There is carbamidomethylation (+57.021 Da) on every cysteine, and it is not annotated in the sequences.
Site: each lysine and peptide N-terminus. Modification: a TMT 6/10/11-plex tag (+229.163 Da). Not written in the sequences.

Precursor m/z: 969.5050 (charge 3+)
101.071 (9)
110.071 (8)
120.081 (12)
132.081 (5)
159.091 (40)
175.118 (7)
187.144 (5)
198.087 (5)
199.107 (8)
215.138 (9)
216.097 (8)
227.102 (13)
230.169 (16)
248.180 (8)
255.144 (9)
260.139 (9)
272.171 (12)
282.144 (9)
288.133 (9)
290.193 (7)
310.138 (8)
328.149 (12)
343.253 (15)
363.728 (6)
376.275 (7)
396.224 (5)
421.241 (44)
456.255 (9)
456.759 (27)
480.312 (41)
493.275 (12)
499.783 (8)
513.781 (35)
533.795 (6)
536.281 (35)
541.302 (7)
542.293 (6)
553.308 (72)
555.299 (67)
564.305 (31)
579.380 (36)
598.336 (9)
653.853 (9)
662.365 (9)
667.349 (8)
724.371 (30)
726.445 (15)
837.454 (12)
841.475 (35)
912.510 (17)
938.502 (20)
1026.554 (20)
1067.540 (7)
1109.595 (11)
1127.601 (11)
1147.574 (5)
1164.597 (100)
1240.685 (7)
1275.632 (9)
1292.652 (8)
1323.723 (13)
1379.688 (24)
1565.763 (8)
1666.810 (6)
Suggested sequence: LHVFDANTLTWSQPETLGNPPSPR
Confidence: 0.99
Theoretical neutral mass: 2905.4925 Da | Precursor error: +0.2 ppm | Bonds covered: 22 of 23 | Measured neutral mass: 2905.493 Da | Stretches of unproven order: P21-S22
Peak labels:
mz,ion
101.07,imm Q
110.07,imm H
120.08,imm F
159.09,imm W
175.12,y1
187.14,int. TL-CO
198.09,int. NT-H2O
199.11,int. PE-CO
215.14,int. TL
216.10,int. NT
227.10,int. PE
230.17,cleaved tag
255.14,y2-NH3
260.14,int. TW-CO
272.17,y2
282.14,int. PPS
288.13,int. TW
290.19,b3++
310.14,int. PET-H2O
328.15,int. PET
343.25,b1
363.73,b4++
421.24,b5++
456.26,y4
456.76,b6++
480.31,b2
513.78,b7++
536.28,y5-NH3
553.31,y5
555.30,b8-H2O++
564.31,b8++
579.38,b3
662.37,b10-H2O++
667.35,y6
724.37,y7
726.45,b4
837.45,y8
841.48,b5
912.51,b6
938.50,y9
1026.55,b7
1067.54,y10
1109.60,b8-H2O
1127.60,b8
1147.57,y11-NH3
1164.60,y11
1240.69,b9
1275.63,y12-NH3
1292.65,y12
1323.72,b10-H2O
1379.69,y13
1565.76,y14
1666.81,y15

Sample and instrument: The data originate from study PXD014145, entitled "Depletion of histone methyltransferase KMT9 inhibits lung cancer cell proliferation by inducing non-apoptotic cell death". Origin (species): Homo sapiens. The sample: strain: A549; material: cells; time: 3 days after transfection; medium: DMEM with 10% fetal calf serum; mixed conditions: siControl and siKMT9alpha knock-down, 4 replicates each. For digestion, trypsin was used. How were the spectra acquired? On Q Exactive, using HCD.